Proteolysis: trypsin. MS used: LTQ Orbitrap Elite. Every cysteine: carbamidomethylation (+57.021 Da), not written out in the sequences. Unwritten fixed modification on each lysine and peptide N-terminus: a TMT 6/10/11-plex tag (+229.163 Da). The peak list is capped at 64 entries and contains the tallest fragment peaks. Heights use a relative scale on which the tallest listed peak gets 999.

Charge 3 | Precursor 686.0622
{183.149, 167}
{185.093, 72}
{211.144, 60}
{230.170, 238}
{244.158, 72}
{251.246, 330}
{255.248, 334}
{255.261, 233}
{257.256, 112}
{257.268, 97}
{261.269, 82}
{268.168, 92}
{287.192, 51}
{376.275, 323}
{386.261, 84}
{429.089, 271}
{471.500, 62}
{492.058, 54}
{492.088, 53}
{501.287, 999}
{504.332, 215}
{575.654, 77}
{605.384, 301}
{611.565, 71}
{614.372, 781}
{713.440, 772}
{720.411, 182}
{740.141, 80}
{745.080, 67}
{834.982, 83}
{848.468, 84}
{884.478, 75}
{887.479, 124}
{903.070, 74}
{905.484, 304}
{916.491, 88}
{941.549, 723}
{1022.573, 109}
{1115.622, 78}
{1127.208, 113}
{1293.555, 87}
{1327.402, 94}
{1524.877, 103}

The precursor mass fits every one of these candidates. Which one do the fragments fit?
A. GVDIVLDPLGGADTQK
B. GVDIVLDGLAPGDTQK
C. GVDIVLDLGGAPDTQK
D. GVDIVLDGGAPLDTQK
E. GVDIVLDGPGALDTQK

A, namely GVDIVLDPLGGADTQK.

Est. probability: 99%
Interpreted peaks: 183.149 = internal-PL-CO, 211.144 = internal-PL, 230.170 = whole tag, 244.158 = y2-NH3++, 268.168 = internal-PLG, 287.192 = b1, 376.275 = y1, 386.261 = b2, 501.287 = b3, 504.332 = y2, 605.384 = y3, 614.372 = b4, 713.440 = b5, 720.411 = y4, 848.468 = y6, 887.479 = y7-H2O, 905.484 = y7, 941.549 = b7, 1115.622 = y9